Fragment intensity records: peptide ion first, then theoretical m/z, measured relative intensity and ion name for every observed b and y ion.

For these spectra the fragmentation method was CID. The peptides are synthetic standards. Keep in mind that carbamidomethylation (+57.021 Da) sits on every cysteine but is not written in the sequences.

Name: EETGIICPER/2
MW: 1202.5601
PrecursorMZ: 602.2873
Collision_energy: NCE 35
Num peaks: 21
175.119 7 y1
259.092 29 b2
304.162 6 y2
337.668 5 y5(2+)
360.140 14 b3
394.210 3 y6(2+)
401.214 431 y3
417.162 12 b4
422.721 10 y7(2+)
473.245 158 y8(2+)
530.246 177 b5
537.766 3 y9(2+)
561.245 999 y4
643.330 141 b6
674.329 907 y5
787.413 64 y6
803.360 81 b7
844.435 97 y7
900.413 1 b8
945.482 114 y8
1029.456 20 b9

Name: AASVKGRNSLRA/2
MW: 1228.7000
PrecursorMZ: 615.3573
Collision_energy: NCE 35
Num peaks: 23
230.114 12 b3
246.156 6 y2
329.182 8 b4
359.240 19 y3
387.222 4 y7(2+)
436.241 4 b9(2+)
446.272 10 y4
451.270 12 y8(2+)
457.277 9 b5
492.783 21 b10(2+)
500.804 22 y9(2+)
514.298 12 b6
544.320 27 y10(2+)
560.315 45 y5
570.833 366 b11(2+)
579.839 999 y11(2+)
670.399 29 b7
716.416 2 y6
773.438 10 y7
784.442 12 b8
871.474 9 b9
901.533 4 y8
984.559 24 b10

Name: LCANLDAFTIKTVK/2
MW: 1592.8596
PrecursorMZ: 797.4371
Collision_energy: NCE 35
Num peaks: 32
246.181 30 y2
274.122 111 b2
345.159 63 b3
347.229 166 y3
454.284 5 y8(2+)
459.202 151 b4
475.324 183 y4
568.340 20 y10(2+)
572.286 169 b5
588.408 124 y5
624.326 9 b11(2+)
625.361 75 y11(2+)
660.880 510 y12(2+)
674.850 57 b12(2+)
687.313 316 b6
689.456 267 y6
724.384 37 b13(2+)
740.895 590 y13(2+)
758.350 84 b7
836.524 300 y7
905.419 76 b8
907.561 819 y8
1006.466 59 b9
1022.588 999 y9
1119.550 92 b10
1135.672 305 y10
1247.645 49 b11
1249.715 326 y11
1320.752 526 y12
1348.693 63 b12
1447.761 110 b13
1480.783 2 y13